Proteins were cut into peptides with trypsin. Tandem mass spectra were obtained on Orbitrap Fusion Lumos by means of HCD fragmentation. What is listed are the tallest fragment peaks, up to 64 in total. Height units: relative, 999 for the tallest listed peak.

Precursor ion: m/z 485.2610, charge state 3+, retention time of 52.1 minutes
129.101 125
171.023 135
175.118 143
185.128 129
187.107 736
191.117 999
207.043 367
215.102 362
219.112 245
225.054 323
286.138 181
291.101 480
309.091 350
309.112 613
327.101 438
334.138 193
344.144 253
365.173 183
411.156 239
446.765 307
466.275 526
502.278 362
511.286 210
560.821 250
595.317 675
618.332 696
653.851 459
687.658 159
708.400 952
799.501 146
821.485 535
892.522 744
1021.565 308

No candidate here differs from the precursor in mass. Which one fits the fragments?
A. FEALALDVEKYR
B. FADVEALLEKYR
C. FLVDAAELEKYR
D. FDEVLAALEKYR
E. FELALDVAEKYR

Choice B (FADVEALLEKYR). Matched b and y ions by option: 4 for A, 14 for B, 5 for C, 5 for D and 4 for E.

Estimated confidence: confident, 99%
Fragment matches: 175.12 [y1+] | 466.28 [y3+] | 595.32 [y4+] | 708.40 [y5+] | 821.49 [y6+] | 892.52 [y7+] | 446.77 [y7++] | 1021.57 [y8+] | 511.29 [y8++] | 560.82 [y9++] | 618.33 [y10++] | 653.85 [y11++] | 219.11 [b2+] | 334.14 [b3+] | 502.28 [y8-H2O++] | 191.12 [a2+] | 185.13 [int AL] | 187.11 [int DV-CO] | 215.10 [int DV] | 286.14 [int ADV] | 344.14 [int DVE]